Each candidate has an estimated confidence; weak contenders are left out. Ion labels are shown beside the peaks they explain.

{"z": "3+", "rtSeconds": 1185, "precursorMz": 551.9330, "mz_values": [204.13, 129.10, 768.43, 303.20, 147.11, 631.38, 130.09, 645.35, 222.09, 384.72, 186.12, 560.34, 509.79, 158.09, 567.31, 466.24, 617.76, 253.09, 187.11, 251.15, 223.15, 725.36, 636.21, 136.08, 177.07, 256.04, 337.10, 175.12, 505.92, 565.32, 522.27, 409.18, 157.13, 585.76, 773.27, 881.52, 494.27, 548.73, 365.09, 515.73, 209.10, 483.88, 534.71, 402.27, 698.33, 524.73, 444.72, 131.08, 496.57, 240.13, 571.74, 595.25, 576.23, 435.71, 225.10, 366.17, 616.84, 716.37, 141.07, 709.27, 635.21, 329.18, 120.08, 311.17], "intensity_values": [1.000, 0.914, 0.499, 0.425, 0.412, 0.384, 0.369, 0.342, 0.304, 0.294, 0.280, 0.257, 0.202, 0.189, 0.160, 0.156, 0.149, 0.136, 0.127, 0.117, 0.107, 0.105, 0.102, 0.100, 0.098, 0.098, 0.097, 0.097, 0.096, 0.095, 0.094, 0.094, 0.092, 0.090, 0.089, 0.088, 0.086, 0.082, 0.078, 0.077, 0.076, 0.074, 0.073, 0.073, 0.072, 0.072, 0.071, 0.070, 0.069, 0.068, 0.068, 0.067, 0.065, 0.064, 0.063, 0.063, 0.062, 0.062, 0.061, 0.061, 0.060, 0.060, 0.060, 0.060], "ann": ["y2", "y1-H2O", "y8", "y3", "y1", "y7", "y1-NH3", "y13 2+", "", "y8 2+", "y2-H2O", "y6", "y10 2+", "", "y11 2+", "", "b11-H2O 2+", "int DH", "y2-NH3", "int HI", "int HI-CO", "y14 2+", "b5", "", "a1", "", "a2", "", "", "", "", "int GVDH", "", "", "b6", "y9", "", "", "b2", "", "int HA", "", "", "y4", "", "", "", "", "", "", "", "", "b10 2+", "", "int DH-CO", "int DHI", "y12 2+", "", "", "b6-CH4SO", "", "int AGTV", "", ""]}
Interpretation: [Carbamidomethyl]-M[Oxidation]C[Carbamidomethyl]GVDHIHAGTVVGK (0.90)
Mods: carbamidomethylation on the N-terminus, oxidation on M1 and carbamidomethylation on C2
Mass error: +0.5 ppm
Matched intensity: 73%
Protein match: Ribulose bisphosphate carboxylase large chain (rbcL, Q9TK52)
Residues: 323-337
Taxon: Phaeodactylum tricornutum
Order taken from the database: none

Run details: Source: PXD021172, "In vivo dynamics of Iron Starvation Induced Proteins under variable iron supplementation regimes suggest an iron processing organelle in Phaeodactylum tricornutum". The biological material was derived from Phaeodactylum tricornutum. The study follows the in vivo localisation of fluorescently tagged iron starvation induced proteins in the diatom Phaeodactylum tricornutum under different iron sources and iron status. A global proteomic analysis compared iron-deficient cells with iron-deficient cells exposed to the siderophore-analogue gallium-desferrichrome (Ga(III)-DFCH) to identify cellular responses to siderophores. The sample: material: cells. Digestion enzyme: trypsin. Tandem mass spectra were obtained on Q Exactive Plus.